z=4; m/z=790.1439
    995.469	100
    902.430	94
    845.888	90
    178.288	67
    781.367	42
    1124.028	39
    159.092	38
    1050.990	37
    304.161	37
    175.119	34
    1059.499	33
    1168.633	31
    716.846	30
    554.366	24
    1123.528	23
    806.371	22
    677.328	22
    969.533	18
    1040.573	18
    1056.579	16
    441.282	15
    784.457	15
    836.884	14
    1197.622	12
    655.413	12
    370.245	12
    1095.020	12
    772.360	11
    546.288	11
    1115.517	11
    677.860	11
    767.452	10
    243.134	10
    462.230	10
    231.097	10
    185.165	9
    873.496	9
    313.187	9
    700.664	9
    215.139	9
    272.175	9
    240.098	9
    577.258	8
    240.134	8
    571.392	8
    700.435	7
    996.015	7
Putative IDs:
1. KQIALTEQGAQWLEENREQVEMIEER [99%]
Modified residues: none; Elemental formula: C134H217N39O47S; Monoisotopic mass: 3156.5510 Da; Precursor error: -1.4 ppm; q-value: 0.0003; Taxon: Escherichia coli; Observed mass: 3156.546 Da
Assignments: 159.092: immonium W; 175.119: y1; 215.139: int. LT; 231.097: int. TE; 240.134: b2-NH3; 243.134: int. LE; 304.161: y2; 313.187: int. QIA; 370.245: b3; 441.282: b4; 546.288: y4; 554.366: b5; 655.413: b6; 677.328: y5; 677.860: b12^2; 716.846: y11^2; 772.360: y12-H2O^2; 781.367: y12^2; 784.457: b7; 806.371: y6; 836.884: y13-H2O^2; 845.888: y13^2; 902.430: y14^2; 969.533: b9; 995.469: y15^2; 1040.573: b10; 1050.990: y16-NH3^2; 1059.499: y16^2; 1095.020: y17^2; 1123.528: y18^2; 1124.028: y18^2 iso1; 1168.633: b11

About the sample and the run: Source organism: Escherichia coli. Sample details: run type: fraction series; strain: K12; material: affinity pull-down eluate from cell lysate; genotype: SPA-tagged yacL; treatment: anti-FLAG pull-down, bait YacL; extract: sulfo-SDA crosslinked tryptic peptides, peptide size exclusion fraction; fraction: SEC fraction 07. The digesting enzyme was trypsin. The mass spectrometer used for acquisition was Orbitrap Fusion Lumos.